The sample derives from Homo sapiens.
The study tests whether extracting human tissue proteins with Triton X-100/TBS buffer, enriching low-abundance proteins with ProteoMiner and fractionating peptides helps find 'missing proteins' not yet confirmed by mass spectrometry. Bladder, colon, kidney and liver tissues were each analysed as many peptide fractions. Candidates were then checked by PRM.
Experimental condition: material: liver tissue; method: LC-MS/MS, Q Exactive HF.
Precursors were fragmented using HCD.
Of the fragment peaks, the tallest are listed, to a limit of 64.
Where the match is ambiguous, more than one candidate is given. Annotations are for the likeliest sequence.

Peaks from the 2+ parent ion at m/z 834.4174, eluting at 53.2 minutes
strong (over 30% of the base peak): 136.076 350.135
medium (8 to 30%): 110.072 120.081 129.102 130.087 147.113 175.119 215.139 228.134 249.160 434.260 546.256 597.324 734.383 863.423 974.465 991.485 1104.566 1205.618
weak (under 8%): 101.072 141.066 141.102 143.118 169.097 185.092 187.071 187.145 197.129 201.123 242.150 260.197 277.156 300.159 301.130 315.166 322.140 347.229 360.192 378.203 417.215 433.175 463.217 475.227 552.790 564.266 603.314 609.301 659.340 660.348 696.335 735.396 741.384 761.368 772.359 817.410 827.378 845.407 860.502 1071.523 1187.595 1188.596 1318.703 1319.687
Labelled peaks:
- 147.113: y1
- 260.197: y2
- 347.229: y3
- 434.260: y4
- 597.324: y5
- 734.383: y6
- 863.423: y7
- 991.485: y8
- 1104.566: y9
- 552.790: y9++
- 1205.618: y10
- 603.314: y10++
- 1318.703: y11
- 741.384: y12++
- 187.071: b2
- 350.135: b3
- 463.217: b4
- 564.266: b5
- 761.368: b13++
- 129.102: y1-H2O
- 130.087: y1-NH3
- 845.407: y7-H2O
- 974.465: y8-NH3
- 1188.596: y10-NH3
- 546.256: b5-H2O
- 659.340: b6-H2O
- 322.140: a3
- 187.145: internal LT-CO
- 197.129: internal LT-H2O
- 201.123: internal SL
- 215.139: internal LT
- 242.150: internal LQ
- 249.160: internal YL-CO
- 277.156: internal YL
- 301.130: internal HY
- 360.192: internal YLT-H2O
- 378.203: internal YLT
- 101.072: immonium Q
- 110.072: immonium H
- 136.076: immonium Y
Putative peptide: ADYLTLQEHYSSLK
ID confidence: 0.99
Mods: none | Chemical formula: C75H114N18O25 | Theoretical neutral mass: 1666.8203 Da | Explained intensity: 81% | Bond coverage: 12 of 13 | Taxon: Homo sapiens | Measured neutral mass: 1666.820 Da | Order not shown by the fragments: A1-D2